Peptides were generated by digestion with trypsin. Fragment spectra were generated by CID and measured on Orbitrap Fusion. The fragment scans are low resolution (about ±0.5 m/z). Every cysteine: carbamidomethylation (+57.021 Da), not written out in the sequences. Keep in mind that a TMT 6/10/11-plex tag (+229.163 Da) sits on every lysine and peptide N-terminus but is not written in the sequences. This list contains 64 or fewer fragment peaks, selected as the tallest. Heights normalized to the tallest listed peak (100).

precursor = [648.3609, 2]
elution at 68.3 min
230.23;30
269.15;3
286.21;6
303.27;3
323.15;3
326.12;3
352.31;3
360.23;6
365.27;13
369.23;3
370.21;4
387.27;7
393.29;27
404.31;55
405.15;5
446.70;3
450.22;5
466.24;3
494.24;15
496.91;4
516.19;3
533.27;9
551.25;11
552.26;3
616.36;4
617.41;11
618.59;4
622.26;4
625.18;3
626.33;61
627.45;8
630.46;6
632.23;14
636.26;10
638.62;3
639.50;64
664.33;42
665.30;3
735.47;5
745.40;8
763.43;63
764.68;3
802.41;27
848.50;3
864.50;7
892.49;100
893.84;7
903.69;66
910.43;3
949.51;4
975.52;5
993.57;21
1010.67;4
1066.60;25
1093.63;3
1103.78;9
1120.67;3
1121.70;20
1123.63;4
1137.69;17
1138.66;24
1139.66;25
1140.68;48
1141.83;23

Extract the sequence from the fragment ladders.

The precursor, m/z 648.3609 with charge state 2+, has neutral mass 1294.707 Da.

Take water plus a proton (19.018) as the start and read the y series from the C-terminus:
y2 303.27: +284.25 = a mass that would fit F + H, or H + M(+15.99), or Q + R
y3 404.31: +101.04 = T
y5 632.23: +227.92 = a mass that would fit D + L/I, or E + V, or M + P, or N + N
y7 802.41: +170.18 = a mass that would fit A + V, or G + L/I
y8 903.69: +101.28 = T
Last y ion to MH+: 392.02 = Y with the terminal +229.16

b series (read from the N-terminus; start 1.007, a proton):
b1 393.29: +392.28 = Y with the terminal +229.16
b2 494.24: +100.95 = T
b3 551.25: +57.01 = G
b4 664.33: +113.08 = L/I
b5 763.43: +99.10 = V
b6 892.49: +129.06 = E
b7 993.57: +101.08 = T
b8 1121.70: +128.13 = Q
Spacing between the final b ion and MH+ minus water: 156.00 = R

YTGLVETQR matches; calculated mass 1294.708 Da. The steps do not tell L from I, so the letters chosen there are not shown by the ladders.

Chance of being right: 0.99
Interpreted peaks: [(286.21, "y2-NH3"), (303.27, "y2"), (365.27, "a1"), (387.27, "y3-NH3"), (393.29, "b1"), (404.31, "y3"), (405.15, "y3 isotope"), (466.24, "a2"), (494.24, "b2"), (516.19, "y4-NH3"), (533.27, "y4 or b3-H2O"), (551.25, "b3"), (552.26, "b3 isotope"), (632.23, "y5"), (639.50, "precursor-H2O++"), (664.33, "b4"), (665.30, "b4 isotope"), (735.47, "a5"), (763.43, "b5"), (802.41, "y7"), (864.50, "a6"), (892.49, "b6"), (903.69, "y8"), (975.52, "b7-H2O"), (993.57, "b7"), (1093.63, "a8"), (1121.70, "b8")]